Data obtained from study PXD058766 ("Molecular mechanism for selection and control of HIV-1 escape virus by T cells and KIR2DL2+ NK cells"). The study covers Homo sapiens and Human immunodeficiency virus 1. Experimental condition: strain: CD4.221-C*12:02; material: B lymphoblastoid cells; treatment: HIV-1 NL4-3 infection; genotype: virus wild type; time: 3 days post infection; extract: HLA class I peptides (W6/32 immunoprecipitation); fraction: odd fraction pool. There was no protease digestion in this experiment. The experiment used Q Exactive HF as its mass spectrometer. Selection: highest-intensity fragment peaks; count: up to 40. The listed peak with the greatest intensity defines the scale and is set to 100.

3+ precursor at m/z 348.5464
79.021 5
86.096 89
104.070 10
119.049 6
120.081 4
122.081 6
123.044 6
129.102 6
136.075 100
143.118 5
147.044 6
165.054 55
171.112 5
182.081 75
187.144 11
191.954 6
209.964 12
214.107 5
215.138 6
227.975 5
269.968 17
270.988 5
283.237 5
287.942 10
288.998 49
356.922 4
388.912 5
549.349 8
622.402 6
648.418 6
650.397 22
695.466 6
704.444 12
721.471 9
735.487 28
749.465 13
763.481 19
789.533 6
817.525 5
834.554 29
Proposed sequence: ITKHIGLVY
ID confidence: secure
Elemental formula: C50H82N12O12
Precursor error: -0.1 ppm
Explained intensity: 53%
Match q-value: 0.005
Species: Homo sapiens
Measured neutral mass: 1042.617 Da
Explained peaks:
79.021 5 unassigned
86.096 89 imm(L/I)
104.070 10 unassigned
119.049 6 unassigned
120.081 4 unassigned
122.081 6 unassigned
123.044 6 unassigned
129.102 6 unassigned
136.075 100 imm(Y)
143.118 5 IG-CO internal
147.044 6 unassigned
165.054 55 unassigned
171.112 5 IG internal
182.081 75 y1
187.144 11 a2
191.954 6 unassigned
209.964 12 unassigned
214.107 5 unassigned
215.138 6 b2
227.975 5 unassigned
269.968 17 unassigned
270.988 5 unassigned
283.237 5 unassigned
287.942 10 unassigned
288.998 49 unassigned
356.922 4 unassigned
388.912 5 unassigned
549.349 8 unassigned
622.402 6 a6
648.418 6 unassigned
650.397 22 b6
695.466 6 unassigned
704.444 12 unassigned
721.471 9 unassigned
735.487 28 a7
749.465 13 unassigned
763.481 19 b7
789.533 6 unassigned
817.525 5 unassigned
834.554 29 unassigned